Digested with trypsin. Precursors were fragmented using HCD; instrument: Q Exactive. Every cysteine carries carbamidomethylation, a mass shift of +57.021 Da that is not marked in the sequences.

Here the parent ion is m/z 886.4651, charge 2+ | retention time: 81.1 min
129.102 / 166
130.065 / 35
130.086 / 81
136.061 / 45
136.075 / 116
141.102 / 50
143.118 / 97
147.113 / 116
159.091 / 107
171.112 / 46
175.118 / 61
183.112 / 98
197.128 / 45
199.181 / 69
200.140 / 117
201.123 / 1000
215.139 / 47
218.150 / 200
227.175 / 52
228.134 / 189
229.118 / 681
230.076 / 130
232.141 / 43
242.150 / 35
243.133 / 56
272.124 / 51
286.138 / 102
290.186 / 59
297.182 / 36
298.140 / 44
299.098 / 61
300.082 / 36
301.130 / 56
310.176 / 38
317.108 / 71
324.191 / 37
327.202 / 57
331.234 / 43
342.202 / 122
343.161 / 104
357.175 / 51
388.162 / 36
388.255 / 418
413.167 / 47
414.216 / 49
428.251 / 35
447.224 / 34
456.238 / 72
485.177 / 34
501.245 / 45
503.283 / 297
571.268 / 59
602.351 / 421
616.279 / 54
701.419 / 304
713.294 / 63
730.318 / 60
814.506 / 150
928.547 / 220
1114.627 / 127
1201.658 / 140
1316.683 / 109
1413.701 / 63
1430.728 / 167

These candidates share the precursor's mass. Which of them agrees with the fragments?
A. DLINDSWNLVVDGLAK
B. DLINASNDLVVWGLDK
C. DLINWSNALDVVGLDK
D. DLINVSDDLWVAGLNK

Which one? A, DLINDSWNLVVDGLAK. Matching the b and y ions to the spectrum gives 16 for A, 6 for B, 6 for C and 6 for D.

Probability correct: 99%
Peak labels: 129.102 = y1-H2O; 130.086 = y1-NH3; 143.118 = GL-CO internal; 147.113 = y1; 159.091 = W immonium; 171.112 = GL internal; 199.181 = LI-CO internal; 200.140 = y2-H2O; 201.123 = a2; 218.150 = y2; 227.175 = LI internal; 228.134 = IN internal; 229.118 = b2; 230.076 = ND internal; 242.150 = GLA internal; 272.124 = VDG internal; 286.138 = DGL internal; 299.098 = NDS-H2O internal; 301.130 = WN internal; 317.108 = NDS internal; 324.191 = b3-H2O; 327.202 = NLV internal; 331.234 = y3; 342.202 = b3; 343.161 = IND internal; 357.175 = DGLA internal; 388.162 = SWN internal; 388.255 = y4; 414.216 = WNL internal; 501.245 = SWNL internal; 503.283 = y5; 571.268 = b5; 602.351 = y6; 701.419 = y7; 814.506 = y8; 928.547 = y9; 1114.627 = y10; 1201.658 = y11; 1316.683 = y12; 1413.701 = y13-NH3; 1430.728 = y13